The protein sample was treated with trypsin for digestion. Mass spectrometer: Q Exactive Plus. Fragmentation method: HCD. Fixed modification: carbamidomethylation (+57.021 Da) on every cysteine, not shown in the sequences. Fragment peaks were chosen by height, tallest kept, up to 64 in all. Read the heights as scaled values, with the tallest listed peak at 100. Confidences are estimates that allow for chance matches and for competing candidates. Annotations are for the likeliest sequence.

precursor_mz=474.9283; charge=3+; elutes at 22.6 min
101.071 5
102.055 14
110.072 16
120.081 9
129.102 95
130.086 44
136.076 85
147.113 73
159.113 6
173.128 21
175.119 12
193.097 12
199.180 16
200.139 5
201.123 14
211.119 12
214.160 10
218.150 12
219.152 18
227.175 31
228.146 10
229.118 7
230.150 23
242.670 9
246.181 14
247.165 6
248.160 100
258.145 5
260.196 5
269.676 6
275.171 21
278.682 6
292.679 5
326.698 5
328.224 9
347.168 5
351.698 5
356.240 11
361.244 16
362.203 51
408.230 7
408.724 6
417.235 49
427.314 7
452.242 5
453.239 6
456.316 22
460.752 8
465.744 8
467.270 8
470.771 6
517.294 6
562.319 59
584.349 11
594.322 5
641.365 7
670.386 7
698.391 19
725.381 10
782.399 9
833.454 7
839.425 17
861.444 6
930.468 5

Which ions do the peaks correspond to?
147.113 (y1 +K), 218.150 (y2 +A), 275.171 (y3 +G), 362.203 (y4 +S), 562.319 (y6 +SL), 725.381 (y7 +Y), 782.399 (y8 +G), 839.425 (y9 +G), 228.146 (b2 +AR), 356.240 (b3 +K), 584.349 (b5 +VE), 292.679 (b5++), 698.391 (b7 +GG), 129.102 (y1-H2O), 130.086 (y1-NH3), 200.139 (y2-H2O), 201.123 (y2-NH3), 258.145 (y3-NH3), 211.119 (b2-NH3), 219.152 (b4-H2O++), 465.744 (b9-H2O++), 229.118 (internal VE), 102.055 (imm. E), 136.076 (imm. Y)

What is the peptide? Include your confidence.
ARKVEGGYSLSGAK
Reliability: 0.99
Lower-ranked matches: none

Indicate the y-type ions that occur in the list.
y1, y2, y3, y4, y6, y7, y8 and y9.

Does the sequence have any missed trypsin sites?
Yes; the enzyme missed 2, after R2 and K3.